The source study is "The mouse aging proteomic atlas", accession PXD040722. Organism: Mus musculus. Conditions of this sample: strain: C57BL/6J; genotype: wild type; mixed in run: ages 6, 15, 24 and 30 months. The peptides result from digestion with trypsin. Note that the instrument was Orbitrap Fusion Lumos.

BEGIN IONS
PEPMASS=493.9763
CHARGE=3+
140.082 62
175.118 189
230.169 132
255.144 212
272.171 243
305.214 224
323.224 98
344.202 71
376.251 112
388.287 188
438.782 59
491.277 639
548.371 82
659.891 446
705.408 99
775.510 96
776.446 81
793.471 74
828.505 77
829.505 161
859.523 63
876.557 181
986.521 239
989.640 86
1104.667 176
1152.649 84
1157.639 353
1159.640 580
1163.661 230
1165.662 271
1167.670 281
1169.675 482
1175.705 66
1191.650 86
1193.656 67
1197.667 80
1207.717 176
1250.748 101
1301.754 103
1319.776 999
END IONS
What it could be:
#1 [TMTpro]-ADITAK[TMTpro]PR	confident, 99%
Calculated monoisotopic mass: 1478.9066 Da
Error: +0.3 ppm
Explained intensity: 31%
Backbone bonds with an ion: 7 of 7
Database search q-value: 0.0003
Source protein: Myosin-binding protein H (Mybph, P70402)
Protein positions: 370-377
Organism: Mus musculus
Neutral mass: 1478.907 Da
Stretches of unproven order: none
Identified fragments: {"b2": 491.277, "y2": 272.171, "whole tag": 305.214, "y2-NH3": 255.144, "y1": 175.118, "y5": 876.557, "y7": 1104.667, "b1": 376.251, "b4": 705.408, "y4": 775.510, "y6": 989.640, "b5": 776.446, "y5-NH3": 859.523, "y5 2+": 438.782}